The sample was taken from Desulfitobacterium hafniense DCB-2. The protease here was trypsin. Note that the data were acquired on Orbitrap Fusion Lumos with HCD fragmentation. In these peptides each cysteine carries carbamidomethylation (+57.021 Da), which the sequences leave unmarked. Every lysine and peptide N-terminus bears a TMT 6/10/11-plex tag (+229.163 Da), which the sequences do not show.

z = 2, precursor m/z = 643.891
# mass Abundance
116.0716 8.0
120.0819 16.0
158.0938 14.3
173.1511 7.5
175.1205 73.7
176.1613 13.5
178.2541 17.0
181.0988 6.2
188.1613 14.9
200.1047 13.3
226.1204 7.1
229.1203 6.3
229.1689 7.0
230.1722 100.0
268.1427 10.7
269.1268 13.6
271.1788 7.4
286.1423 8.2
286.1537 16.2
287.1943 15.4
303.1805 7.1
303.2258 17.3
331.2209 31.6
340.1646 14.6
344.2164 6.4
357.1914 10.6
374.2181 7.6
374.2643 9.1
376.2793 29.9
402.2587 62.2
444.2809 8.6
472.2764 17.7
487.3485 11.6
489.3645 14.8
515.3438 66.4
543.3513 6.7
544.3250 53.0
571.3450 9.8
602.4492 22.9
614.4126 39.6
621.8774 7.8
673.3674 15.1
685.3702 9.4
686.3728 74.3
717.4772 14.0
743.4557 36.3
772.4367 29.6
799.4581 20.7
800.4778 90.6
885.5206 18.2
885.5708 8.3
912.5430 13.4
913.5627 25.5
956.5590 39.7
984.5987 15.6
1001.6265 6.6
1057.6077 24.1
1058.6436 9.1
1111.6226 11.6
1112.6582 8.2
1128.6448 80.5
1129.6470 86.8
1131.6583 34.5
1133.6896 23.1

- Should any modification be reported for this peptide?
  None to report.

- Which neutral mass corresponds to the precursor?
  M = (m/z − 1.00728) × 2 = 1285.767 Da.

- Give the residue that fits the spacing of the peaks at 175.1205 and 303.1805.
  Gap of 128.0600 observed, consistent with residue mass 128.0586 for glutamine (Q).

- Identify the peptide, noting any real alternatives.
  TAIVEGLAQR
Estimated confidence: 0.99
Could also be: none close

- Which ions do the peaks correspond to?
  158.0938 = y(1)-NH3 | 175.1205 = y(1) | 200.1047 = internal AQ | 229.1203 = internal VE | 230.1722 = intact tag | 286.1423 = internal VEG | 286.1537 = y(2)-NH3 | 303.1805 = y(2) | 303.2258 = a(1) | 331.2209 = b(1) | 357.1914 = y(3)-NH3 | 374.2181 = y(3) | 374.2643 = a(2) | 402.2587 = b(2) | 487.3485 = a(3) | 515.3438 = b(3) | 544.3250 = y(5) | 614.4126 = b(4) | 673.3674 = y(6) | 743.4557 = b(5) | 772.4367 = y(7) | 800.4778 = b(6) | 885.5206 = y(8) | 885.5708 = a(7) | 913.5627 = b(7) | 956.5590 = y(9) | 984.5987 = b(8) | 1112.6582 = b(9)
Probably co-isolated: GGQVDILK, charge 2, m/z 644.41; its peaks: 344.2164 = b(2) | 376.2793 = y(1) | 472.2764 = b(3) | 489.3645 = y(2) | 571.3450 = b(4) | 602.4492 = y(3) | 686.3728 = b(5) | 717.4772 = y(4) | 799.4581 = b(6) | 912.5430 = b(7) | 1001.6265 = y(7)